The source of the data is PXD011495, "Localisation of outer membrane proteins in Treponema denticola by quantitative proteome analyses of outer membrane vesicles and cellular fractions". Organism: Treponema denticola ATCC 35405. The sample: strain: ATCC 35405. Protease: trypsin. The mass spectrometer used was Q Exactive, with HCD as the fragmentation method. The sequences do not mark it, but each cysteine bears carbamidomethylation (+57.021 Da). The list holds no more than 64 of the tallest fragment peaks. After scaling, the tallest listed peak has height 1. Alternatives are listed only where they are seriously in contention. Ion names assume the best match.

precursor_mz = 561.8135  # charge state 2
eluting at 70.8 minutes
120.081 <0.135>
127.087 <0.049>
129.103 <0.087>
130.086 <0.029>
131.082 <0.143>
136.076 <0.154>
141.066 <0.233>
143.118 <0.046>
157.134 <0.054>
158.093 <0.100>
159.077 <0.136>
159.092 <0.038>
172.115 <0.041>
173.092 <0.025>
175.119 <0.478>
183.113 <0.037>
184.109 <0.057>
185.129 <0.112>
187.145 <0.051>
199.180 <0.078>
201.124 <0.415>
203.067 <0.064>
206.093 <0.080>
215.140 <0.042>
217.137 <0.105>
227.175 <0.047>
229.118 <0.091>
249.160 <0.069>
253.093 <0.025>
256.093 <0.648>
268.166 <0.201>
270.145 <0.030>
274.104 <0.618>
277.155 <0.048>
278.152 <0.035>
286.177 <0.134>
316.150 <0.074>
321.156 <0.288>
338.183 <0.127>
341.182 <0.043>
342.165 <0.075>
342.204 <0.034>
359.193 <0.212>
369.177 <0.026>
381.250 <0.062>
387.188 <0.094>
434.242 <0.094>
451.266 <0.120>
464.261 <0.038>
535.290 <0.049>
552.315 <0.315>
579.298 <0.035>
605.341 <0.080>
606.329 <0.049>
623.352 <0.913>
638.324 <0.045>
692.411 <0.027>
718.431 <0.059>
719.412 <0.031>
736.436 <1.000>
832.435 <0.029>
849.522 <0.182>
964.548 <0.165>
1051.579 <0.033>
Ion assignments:
| m/z | ion |
|---|---|
| 175.119 | y1 +R |
| 338.183 | y2 +Y |
| 451.266 | y3 +L |
| 552.315 | y4 +T |
| 623.352 | y5 +A |
| 736.436 | y6 +L |
| 849.522 | y7 +I |
| 964.548 | y8 +D |
| 1051.579 | y9 +S |
| 159.077 | b2 +AS |
| 274.104 | b3 +D |
| 387.188 | b4 +I |
| 158.093 | y1-NH3 |
| 321.156 | y2-NH3 |
| 434.242 | y3-NH3 |
| 535.290 | y4-NH3 |
| 605.341 | y5-H2O |
| 606.329 | y5-NH3 |
| 718.431 | y6-H2O |
| 719.412 | y6-NH3 |
| 141.066 | b2-H2O |
| 256.093 | b3-H2O |
| 369.177 | b4-H2O |
| 131.082 | a2 |
| 359.193 | a4 |
| 157.134 | LA-CO internal |
| 173.092 | AT internal |
| 185.129 | LA internal |
| 187.145 | TL-CO internal |
| 199.180 | IL-CO internal |
| 201.124 | DI-CO internal |
| 203.067 | SD internal |
| 215.140 | TL internal |
| 227.175 | IL internal |
| 229.118 | DI internal |
| 249.160 | LY-CO internal |
| 268.166 | LAT-H2O internal |
| 277.155 | LY internal |
| 286.177 | LAT internal |
| 316.150 | SDI internal |
| 342.204 | DIL internal |
| 136.076 | imm Y |
ID: ASDILATLYR (prob. 0.99)
Modified residues: none
Formula: C50H83N13O16
Theoretical neutral mass: 1121.6081 Da
Precursor error: +3.9 ppm
Matched intensity: 87%
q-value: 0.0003
Species: Treponema denticola